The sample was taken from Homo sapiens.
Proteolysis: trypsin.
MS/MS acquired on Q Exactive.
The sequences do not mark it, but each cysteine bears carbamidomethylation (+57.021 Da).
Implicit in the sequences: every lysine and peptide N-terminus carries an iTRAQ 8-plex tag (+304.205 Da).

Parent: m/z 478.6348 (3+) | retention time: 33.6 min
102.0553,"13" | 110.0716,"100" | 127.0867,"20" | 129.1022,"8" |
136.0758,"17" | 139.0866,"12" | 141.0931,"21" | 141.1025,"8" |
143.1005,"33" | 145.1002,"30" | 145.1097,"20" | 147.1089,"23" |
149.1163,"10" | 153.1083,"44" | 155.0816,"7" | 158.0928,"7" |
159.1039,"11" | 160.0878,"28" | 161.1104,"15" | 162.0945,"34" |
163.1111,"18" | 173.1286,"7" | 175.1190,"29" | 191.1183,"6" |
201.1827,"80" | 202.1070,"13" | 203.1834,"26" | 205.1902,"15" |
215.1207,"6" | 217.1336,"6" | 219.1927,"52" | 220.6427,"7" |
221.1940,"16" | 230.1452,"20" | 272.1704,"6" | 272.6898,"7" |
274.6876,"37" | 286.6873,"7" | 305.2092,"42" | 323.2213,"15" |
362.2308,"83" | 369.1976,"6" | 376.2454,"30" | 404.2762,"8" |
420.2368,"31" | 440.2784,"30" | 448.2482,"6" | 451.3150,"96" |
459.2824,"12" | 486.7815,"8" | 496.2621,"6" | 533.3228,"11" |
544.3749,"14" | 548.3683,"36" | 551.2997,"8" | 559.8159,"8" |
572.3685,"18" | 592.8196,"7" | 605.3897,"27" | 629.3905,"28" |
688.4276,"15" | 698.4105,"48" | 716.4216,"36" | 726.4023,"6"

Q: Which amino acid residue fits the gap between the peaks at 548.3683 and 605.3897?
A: With a residue mass of 57.0215, glycine (G) matches the gap of 57.0214.

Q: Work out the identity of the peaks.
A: y(2)^2 = 274.69 | intact tag = 305.21 | b(1) = 362.23 | y(1) = 451.32 | b(2) = 459.28 | a(3) = 544.37 | y(2) = 548.37 | b(3) = 572.37 | y(3) = 605.39 | b(4) = 629.39 | a(5) = 688.43 | b(5)-H2O = 698.41 | b(5) = 716.42

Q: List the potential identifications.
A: GPIGSIGPK - firm

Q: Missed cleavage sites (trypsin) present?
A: The peptide contains none.

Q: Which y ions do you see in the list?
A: y1, y2 and y3.